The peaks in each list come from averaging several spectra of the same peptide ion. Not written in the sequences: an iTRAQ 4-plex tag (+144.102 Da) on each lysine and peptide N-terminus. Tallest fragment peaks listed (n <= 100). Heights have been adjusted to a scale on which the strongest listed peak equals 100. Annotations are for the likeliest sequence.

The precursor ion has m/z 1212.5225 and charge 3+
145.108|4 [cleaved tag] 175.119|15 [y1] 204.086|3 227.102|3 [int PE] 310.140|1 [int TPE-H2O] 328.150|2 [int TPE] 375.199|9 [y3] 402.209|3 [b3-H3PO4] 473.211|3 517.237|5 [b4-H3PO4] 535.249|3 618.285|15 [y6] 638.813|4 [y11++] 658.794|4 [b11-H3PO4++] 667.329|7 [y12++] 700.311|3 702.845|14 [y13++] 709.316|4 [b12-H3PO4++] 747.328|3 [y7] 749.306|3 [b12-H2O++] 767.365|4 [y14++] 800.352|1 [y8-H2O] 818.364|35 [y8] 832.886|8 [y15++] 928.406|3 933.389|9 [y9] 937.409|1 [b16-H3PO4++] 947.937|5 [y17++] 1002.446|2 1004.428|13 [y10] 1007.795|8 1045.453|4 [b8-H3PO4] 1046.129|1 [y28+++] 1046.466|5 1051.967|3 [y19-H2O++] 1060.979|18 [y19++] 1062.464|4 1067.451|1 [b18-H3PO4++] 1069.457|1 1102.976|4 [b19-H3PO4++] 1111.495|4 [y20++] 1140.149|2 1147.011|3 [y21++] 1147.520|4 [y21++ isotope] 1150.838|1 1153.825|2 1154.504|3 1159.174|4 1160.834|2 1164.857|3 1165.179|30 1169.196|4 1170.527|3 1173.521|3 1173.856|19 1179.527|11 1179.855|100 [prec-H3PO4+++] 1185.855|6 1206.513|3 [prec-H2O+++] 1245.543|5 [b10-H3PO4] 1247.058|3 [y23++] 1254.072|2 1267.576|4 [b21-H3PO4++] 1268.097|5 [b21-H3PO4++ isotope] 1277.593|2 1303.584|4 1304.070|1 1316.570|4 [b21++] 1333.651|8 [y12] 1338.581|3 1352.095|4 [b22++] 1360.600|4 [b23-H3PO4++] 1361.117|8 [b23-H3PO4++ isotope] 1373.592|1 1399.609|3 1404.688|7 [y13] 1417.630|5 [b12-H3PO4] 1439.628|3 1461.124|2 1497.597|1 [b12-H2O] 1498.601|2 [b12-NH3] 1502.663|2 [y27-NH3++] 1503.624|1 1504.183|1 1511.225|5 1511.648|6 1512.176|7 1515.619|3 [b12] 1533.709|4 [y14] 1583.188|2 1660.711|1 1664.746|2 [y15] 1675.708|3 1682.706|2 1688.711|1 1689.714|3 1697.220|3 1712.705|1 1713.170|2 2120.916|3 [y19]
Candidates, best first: {"STS[Phospho]DNREEAEATPETEMEAGKADAEGGEAER": 0.50, "S[Phospho]TSDNREEAEATPETEMEAGKADAEGGEAER": 0.25, "ST[Phospho]SDNREEAEATPETEMEAGKADAEGGEAER": 0.20}
The site of the modification is ambiguous.

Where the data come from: The origin of the sample is Mus musculus. Fragmentation | HCD.